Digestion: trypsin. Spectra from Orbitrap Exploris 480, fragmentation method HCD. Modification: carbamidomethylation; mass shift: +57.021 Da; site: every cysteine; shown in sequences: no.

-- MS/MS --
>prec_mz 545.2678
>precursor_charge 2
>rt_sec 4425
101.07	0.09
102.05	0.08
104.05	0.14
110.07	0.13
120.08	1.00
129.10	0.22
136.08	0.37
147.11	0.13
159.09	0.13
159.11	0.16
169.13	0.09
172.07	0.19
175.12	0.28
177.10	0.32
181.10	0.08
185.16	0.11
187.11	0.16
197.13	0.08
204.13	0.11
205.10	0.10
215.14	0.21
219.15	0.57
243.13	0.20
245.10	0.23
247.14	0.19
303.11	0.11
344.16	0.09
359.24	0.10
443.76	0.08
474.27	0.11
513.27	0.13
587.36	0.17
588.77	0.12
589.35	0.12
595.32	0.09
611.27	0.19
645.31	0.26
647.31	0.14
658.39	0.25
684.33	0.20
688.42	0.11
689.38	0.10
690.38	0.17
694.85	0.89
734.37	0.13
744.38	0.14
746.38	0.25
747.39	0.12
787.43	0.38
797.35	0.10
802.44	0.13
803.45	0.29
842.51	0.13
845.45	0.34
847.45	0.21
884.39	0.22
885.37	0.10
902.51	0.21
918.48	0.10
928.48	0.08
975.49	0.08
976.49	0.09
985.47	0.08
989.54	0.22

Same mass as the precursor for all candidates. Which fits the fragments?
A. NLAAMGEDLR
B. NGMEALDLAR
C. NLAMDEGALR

The answer is NGMEALDLAR, option B. The b and y ions that match come to 2 for A, 10 for B and 3 for C.

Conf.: 0.90
Ions assigned: {"y7": 787.43, "y1": 175.12, "y6": 658.39, "b2": 172.07, "y5": 587.36, "imm M": 104.05, "b3": 303.11, "y4": 474.27, "y3": 359.24, "y8": 918.48, "y9 M+1": 976.49, "imm E": 102.05, "y9": 975.49}